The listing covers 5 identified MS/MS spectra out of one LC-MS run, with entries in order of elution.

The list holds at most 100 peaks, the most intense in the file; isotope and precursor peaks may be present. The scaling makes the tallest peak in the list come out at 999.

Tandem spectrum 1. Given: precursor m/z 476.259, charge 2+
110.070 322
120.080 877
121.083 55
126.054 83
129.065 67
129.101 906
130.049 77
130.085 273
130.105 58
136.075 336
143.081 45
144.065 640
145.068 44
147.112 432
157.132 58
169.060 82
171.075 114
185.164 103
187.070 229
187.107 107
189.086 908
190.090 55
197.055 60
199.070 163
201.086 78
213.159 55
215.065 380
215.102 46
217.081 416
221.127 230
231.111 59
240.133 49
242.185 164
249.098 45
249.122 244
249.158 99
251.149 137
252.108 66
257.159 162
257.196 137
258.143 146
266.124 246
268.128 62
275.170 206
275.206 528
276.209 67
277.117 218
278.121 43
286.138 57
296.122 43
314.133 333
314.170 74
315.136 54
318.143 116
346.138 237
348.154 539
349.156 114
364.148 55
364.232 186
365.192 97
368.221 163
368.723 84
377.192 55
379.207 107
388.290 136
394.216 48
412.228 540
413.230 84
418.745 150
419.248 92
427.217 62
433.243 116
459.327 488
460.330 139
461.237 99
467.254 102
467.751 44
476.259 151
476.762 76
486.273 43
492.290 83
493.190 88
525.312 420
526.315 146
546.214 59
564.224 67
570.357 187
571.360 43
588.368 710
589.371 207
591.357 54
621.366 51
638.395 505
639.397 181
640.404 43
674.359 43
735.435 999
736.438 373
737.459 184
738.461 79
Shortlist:
#1 DTFEAIKK	confident
Precursor neutral mass: 950.503 Da
Peak labels:
  120.08 immonium F
  121.08 immonium F isotope
  129.10 y1-18
  130.09 y1-17
  130.11 y1-18 isotope
  147.11 y1
  189.09 a2
  190.09 a2 isotope
  199.07 b2-18
  201.09 int(EA)
  217.08 b2
  221.13 int(TF-28)
  231.11 int(TF-18)
  242.19 int(IK)
  249.12 int(TF)
  257.20 y2-18
  275.21 y2
  276.21 y2 isotope
  277.12 int(FE)
  278.12 int(FE) isotope
  314.17 int(EAI)
  346.14 b3-18
  348.15 int(FEA)
  349.16 int(FEA) isotope
  364.15 b3
  368.22 y6(2+)
  368.72 y6(2+) isotope
  388.29 y3
  418.75 y7(2+)
  419.25 y7(2+) isotope
  459.33 y4
  460.33 y4 isotope
  461.24 int(FEAI)
  467.25 prec-18(2+)
  476.26 prec(2+)
  476.76 prec(2+) isotope
  493.19 b4
  546.21 b5-18
  564.22 b5
  570.36 y5-18
  571.36 y5-18 isotope
  588.37 y5
  589.37 y5 isotope
  735.44 y6
  736.44 y6 isotope

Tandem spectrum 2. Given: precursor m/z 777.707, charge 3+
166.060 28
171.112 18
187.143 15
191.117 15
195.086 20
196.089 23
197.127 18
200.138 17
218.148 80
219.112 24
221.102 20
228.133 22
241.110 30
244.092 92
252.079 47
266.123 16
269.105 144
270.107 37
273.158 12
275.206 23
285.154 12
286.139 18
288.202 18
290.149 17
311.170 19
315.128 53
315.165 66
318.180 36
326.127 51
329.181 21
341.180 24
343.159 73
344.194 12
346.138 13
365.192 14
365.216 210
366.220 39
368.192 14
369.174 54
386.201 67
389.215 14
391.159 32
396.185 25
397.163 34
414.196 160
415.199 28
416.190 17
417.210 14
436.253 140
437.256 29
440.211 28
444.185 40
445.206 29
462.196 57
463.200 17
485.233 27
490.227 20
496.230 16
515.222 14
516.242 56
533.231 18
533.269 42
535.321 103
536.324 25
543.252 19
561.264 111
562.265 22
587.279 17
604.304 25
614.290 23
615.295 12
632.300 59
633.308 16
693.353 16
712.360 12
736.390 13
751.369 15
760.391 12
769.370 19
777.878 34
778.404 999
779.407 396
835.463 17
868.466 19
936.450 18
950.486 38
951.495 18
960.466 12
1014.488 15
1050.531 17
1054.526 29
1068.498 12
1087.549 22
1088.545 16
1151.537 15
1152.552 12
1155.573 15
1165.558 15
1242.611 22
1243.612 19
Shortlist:
#1 MHGAVTLGDGGALHDVTNM(ox)YKK	probable
Precursor neutral mass: 2330.099 Da
Peak labels:
  241.11 a2
  269.11 b2
  270.11 b2 isotope
  275.21 y2
  326.13 b3
  397.16 b4
  496.23 b5
  736.39 y6-64
  835.46 y7-64
  950.49 y8-64
  951.50 y8-64 isotope
  1014.49 y8
  1087.55 y9-64
  1088.55 y9-64 isotope
  1151.54 y9

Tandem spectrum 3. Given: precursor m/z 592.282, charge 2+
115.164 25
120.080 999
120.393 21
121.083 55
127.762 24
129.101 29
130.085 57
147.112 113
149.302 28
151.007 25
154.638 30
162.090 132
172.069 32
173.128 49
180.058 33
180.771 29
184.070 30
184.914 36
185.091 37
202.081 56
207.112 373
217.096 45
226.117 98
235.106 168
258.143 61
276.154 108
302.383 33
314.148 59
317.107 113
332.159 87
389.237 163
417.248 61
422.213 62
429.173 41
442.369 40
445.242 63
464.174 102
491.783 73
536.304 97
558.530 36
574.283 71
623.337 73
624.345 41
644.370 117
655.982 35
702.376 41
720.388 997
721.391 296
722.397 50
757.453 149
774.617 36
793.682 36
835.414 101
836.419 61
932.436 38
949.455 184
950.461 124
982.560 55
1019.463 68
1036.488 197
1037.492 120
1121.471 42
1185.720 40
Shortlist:
#1 FSNDPSFLEK	confident
Precursor neutral mass: 1182.549 Da
Peak labels:
  120.08 immonium F
  121.08 immonium F isotope
  129.10 y1-18
  130.09 y1-17
  147.11 y1
  184.07 int(SN-18)
  185.09 int(PS)
  202.08 int(SN)
  207.11 a2
  217.10 b2-18
  235.11 b2
  258.14 y2-18
  276.15 y2
  314.15 int(PSF-18)
  317.11 int(SND)
  332.16 int(PSF)
  389.24 y3
  445.24 int(PSFL)
  464.17 b4
  536.30 y4
  574.28 int(PSFLE)
  623.34 y5
  624.35 y5 isotope
  702.38 y6-18
  720.39 y6
  721.39 y6 isotope
  722.40 y6 2nd isotope
  835.41 y7
  836.42 y7 isotope
  932.44 y8-17
  949.46 y8
  950.46 y8 isotope
  1019.46 y9-17
  1036.49 y9
  1037.49 y9 isotope

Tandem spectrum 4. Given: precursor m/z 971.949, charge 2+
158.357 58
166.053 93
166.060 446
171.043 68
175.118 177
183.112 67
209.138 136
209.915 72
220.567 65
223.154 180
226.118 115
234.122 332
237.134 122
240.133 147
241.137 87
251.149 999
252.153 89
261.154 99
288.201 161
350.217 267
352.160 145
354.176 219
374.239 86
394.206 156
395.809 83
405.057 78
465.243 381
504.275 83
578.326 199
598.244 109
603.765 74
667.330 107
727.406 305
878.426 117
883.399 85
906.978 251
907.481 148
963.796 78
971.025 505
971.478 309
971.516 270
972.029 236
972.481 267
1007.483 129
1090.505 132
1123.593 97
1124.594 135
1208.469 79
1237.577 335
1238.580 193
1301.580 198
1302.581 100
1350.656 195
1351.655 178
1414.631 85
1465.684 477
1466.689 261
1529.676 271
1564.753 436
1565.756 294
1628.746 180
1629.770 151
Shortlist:
#1 IHVDIFM(ox)EQM(ox)YSELR	confident
Precursor neutral mass: 1941.883 Da
Peak labels:
  175.12 y1
  223.15 a2
  251.15 b2
  252.15 b2 isotope
  288.20 y2
  350.22 b3
  352.16 int(HVD)
  465.24 b4
  504.28 y4
  578.33 b5
  878.43 y7-64
  1301.58 y10-64
  1302.58 y10-64 isotope
  1529.68 y12-64
  1628.75 y13-64

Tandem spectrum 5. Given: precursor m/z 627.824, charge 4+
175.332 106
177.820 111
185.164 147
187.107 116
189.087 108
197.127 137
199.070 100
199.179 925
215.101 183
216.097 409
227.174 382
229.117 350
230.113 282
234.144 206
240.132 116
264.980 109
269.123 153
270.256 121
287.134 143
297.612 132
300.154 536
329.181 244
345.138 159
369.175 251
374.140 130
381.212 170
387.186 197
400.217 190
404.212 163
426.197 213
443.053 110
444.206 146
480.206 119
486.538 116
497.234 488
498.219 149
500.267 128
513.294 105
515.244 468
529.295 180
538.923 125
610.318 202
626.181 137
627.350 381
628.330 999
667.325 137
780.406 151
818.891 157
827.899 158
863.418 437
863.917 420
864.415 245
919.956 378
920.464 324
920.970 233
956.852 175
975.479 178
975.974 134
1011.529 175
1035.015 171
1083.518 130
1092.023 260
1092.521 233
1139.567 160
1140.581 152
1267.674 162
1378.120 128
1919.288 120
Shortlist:
#1 ILVDTQLAEEEKEKMEQLFSK	probable
Precursor neutral mass: 2507.267 Da
Peak labels:
  199.18 a2
  227.17 b2
  234.14 y2
  345.14 int(DTQ)
  369.18 int(EEK-18)
  381.21 y3
  387.19 int(EEK)
  444.21 int(VDTQ)
  818.89 y13-18(2+)
  827.90 y13(2+)
  863.42 y14(2+)
  863.92 y14(2+) isotope
  864.42 y14(2+) 2nd isotope
  919.96 y15(2+)
  920.46 y15(2+) isotope
  920.97 y15(2+) 2nd isotope
  975.48 y16-17(2+)
  975.97 y16-17(2+) isotope
  1083.52 y18-17(2+)
  1092.02 y18(2+)
  1092.52 y18(2+) isotope
  1139.57 y9
  1140.58 y9 isotope
  1267.67 y10

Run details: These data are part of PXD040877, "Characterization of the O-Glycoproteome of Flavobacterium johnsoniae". The sample material stems from Flavobacterium johnsoniae UW101. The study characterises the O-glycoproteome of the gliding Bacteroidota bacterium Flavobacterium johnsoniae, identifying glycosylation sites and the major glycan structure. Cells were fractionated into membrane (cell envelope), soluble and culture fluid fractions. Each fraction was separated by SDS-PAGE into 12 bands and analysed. Recorded for this sample: strain: UW101; material: soluble fraction; extract: SDS-PAGE gel bands, trypsin digest. Digested with trypsin. Acquisition instrument: Orbitrap Fusion Lumos.